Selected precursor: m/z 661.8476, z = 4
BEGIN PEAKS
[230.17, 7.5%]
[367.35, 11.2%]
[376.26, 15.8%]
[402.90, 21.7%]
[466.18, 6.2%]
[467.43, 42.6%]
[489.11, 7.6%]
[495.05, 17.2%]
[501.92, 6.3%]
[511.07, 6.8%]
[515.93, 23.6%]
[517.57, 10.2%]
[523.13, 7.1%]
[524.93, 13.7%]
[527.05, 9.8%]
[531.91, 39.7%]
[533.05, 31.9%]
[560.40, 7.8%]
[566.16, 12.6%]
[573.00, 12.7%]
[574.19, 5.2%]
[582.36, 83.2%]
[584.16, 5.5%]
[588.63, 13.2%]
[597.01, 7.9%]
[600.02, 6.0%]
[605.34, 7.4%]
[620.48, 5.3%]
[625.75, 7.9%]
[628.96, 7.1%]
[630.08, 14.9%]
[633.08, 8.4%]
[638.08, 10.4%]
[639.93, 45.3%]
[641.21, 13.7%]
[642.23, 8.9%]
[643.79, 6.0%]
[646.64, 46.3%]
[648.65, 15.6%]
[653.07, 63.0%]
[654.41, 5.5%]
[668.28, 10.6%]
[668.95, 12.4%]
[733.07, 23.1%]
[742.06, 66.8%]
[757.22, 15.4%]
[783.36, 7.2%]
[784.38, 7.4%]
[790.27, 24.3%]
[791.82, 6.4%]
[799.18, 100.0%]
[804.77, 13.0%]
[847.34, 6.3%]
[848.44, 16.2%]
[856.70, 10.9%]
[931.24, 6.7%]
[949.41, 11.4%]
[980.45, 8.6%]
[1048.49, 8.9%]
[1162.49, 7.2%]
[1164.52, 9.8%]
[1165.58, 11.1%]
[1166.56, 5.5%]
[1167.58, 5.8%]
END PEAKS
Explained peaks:
367.35  y2++
376.26  y1
402.90  y3++
467.43  y4++
495.05  y9+++
515.93  b9-H2O++
524.93  b9++
531.91  y5++
566.16  y11+++
573.00  b10-H2O++
630.08  b5
639.93  y7++
668.28  y8++
742.06  y9++
757.22  b18+++
791.82  b14++
799.18  y10++
804.77  y3
847.34  b15-H2O++
848.44  b7 or y11++
856.70  b15++
949.41  b8
1048.49  b9
1162.49  b10
Match: LYHSEAFTVNFGDTEEAK(tmt)K(tmt)
Posterior probability: 0.99
PTMs: a TMT 6/10/11-plex tag on K18 and a TMT 6/10/11-plex tag on K19
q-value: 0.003
Precursor neutral mass: 2643.361 Da
Residues the ladder does not order: L1-E5, A6-T8, D13-T14

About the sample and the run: Species of origin: Homo sapiens. Conditions of this sample: material: bronchoalveolar lavage fluid supernatant; mixed groups: active TB pretreatment and end of treatment in one TMT set; extract: albumin and IgG depleted, C18 StageTip fractionated peptides; fraction: fraction 5. Cleaved with trypsin. Tandem mass spectra were obtained on Orbitrap Fusion Lumos by means of CID fragmentation. Expect fragment mass errors of up to 0.5 m/z.